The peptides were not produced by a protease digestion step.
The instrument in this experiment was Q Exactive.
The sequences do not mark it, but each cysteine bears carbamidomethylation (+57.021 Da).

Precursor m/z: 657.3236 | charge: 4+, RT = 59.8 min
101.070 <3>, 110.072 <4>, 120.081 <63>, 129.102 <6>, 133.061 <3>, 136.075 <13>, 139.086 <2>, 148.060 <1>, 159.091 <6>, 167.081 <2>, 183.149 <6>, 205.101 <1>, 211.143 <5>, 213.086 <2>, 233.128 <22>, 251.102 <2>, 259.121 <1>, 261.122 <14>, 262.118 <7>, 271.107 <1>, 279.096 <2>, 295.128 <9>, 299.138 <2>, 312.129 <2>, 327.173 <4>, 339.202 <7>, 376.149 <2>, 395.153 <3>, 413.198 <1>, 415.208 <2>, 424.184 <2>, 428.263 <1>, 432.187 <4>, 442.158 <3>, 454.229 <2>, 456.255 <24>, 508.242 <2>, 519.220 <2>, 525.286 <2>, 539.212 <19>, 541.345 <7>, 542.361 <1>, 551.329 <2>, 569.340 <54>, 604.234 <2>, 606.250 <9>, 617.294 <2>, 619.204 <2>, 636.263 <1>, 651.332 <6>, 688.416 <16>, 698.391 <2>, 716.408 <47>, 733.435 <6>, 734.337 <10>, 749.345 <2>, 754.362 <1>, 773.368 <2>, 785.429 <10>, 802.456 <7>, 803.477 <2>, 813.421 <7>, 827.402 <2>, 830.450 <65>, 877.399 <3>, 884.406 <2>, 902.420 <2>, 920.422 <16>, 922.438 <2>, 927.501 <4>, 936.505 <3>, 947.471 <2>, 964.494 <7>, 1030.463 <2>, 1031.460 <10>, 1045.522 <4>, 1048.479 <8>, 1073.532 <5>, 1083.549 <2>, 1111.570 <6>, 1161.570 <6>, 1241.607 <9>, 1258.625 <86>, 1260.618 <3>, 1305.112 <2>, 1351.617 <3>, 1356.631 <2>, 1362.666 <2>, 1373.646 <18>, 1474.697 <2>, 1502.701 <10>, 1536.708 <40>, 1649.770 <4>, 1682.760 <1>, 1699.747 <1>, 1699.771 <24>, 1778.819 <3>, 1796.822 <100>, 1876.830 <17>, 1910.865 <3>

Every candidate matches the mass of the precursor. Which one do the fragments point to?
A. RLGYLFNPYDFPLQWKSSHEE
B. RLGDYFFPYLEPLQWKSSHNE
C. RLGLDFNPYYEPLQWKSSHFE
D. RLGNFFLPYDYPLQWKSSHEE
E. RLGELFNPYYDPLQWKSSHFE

E

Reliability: 99%
Labelled peaks: 101.070 imm Q | 110.072 imm H | 120.081 imm F | 136.075 imm Y | 148.060 y1 | 159.091 imm W | 183.149 PL-CO internal | 211.143 PL internal | 213.086 DP internal | 233.128 PY-CO internal | 251.102 YD-CO internal | 261.122 PY internal | 262.118 FN internal | 279.096 YD internal | 295.128 y2 | 312.129 SSH internal | 339.202 PLQ internal | 376.149 YDP internal | 424.184 PYY internal | 428.263 a4 | 432.187 y3 | 442.158 YYD internal | 454.229 DPLQ internal | 456.255 b4 | 519.220 y4 | 539.212 PYYD internal | 541.345 a5 | 551.329 b5-H2O | 569.340 b5 | 606.250 y5 | 636.263 PYYDP internal | 688.416 a6 | 698.391 b6-H2O | 716.408 b6 | 749.345 PYYDPL internal | 802.456 a7 | 813.421 b7-NH3 | 830.450 b7 | 902.420 y7-H2O | 920.422 y7 | 927.501 b8 | 1030.463 y8-H2O | 1031.460 y8-NH3 | 1045.522 b17-H2O 2+ | 1048.479 y8 | 1073.532 b9-NH3 | 1161.570 y9 | 1258.625 y10 | 1351.617 b11-NH3 | 1373.646 y11 | 1536.708 y12 | 1699.771 y13 | 1778.819 y14-H2O | 1796.822 y14 | 1910.865 y15